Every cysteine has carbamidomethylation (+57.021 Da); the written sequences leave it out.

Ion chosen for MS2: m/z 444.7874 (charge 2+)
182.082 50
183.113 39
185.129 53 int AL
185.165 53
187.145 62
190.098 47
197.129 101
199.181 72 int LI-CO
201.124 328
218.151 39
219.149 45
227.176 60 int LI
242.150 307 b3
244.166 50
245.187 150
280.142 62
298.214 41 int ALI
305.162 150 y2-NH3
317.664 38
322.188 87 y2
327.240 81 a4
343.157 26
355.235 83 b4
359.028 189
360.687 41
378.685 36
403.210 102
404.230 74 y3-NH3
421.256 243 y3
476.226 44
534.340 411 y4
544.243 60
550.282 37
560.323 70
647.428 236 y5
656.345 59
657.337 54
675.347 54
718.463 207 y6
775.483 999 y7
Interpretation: IGALIVFR
Match confidence: confident
Modifications: none | Molecular formula: C43H73N11O9 | Monoisotopic mass: 887.5593 Da | Precursor mass error: +1.1 ppm | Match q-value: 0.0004 | Measured neutral mass: 887.560 Da | Peptide ends: one end was not made by the enzyme | Order not fixed by the main ion series: F7-R8

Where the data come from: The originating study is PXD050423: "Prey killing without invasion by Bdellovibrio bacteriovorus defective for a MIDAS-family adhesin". Experimental condition: organism: Escherichia coli prey with Bdellovibrio bacteriovorus predator; strain: B. bacteriovorus HD100 Δbd0875 on E. coli S17-1; material: empty bdelloplasts enriched by Percoll gradient; genotype: predator deletion of bd0875 (MIDAS adhesin). Cleavage enzyme: trypsin. For these measurements the instrument was Q Exactive and fragmentation was done by HCD.